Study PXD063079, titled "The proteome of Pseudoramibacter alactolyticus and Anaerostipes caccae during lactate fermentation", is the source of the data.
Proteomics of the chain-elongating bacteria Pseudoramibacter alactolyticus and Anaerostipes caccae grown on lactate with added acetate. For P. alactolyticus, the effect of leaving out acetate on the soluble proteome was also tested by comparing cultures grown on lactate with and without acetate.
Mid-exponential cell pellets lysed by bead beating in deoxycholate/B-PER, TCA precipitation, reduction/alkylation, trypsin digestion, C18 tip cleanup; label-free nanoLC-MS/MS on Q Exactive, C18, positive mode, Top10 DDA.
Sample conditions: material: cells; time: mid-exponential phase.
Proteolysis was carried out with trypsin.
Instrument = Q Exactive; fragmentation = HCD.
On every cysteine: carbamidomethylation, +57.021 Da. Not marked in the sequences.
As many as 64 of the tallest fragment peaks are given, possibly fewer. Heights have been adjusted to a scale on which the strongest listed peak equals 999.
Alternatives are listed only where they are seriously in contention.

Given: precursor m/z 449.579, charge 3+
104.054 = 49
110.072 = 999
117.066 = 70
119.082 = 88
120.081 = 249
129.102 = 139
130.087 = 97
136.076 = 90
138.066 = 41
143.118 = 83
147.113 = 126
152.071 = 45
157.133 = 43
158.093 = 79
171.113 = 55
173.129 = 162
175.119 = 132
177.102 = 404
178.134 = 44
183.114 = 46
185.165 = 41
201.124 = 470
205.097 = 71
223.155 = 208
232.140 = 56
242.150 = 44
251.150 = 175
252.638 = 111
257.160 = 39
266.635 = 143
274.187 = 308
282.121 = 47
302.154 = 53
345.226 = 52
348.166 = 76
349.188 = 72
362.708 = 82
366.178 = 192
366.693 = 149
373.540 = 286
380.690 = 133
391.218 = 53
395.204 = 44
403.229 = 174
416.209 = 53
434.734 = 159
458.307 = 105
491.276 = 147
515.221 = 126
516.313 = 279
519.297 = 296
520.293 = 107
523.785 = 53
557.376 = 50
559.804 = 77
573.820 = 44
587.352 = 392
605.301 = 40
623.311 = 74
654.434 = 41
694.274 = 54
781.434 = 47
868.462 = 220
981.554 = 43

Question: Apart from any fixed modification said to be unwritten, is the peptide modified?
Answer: No, none to report.

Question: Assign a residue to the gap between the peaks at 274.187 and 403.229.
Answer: The residue matching the gap of 129.042 is glutamate (E), residue mass 129.043.

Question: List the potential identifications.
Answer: DIHISGHAIEVR [99%]

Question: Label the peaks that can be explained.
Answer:
imm. H: 110.072
y1-NH3: 158.093
y1: 175.119
a2: 201.124
IH-CO internal: 223.155
IH internal: 251.150
y2-NH3: 257.160
y2: 274.187
SGH internal: 282.121
b3-H2O: 348.166
y6^2: 362.708
b3: 366.178
y10^3: 373.540
b7^2: 380.690
y7^2: 391.218
HISG internal: 395.204
y3: 403.229
b8^2: 416.209
y8^2: 434.734
y9^2: 491.276
y4: 516.313
y10^2: 559.804
y5: 587.352
b6-H2O: 605.301
b6: 623.311
y7: 781.434
y8: 868.462
y9: 981.554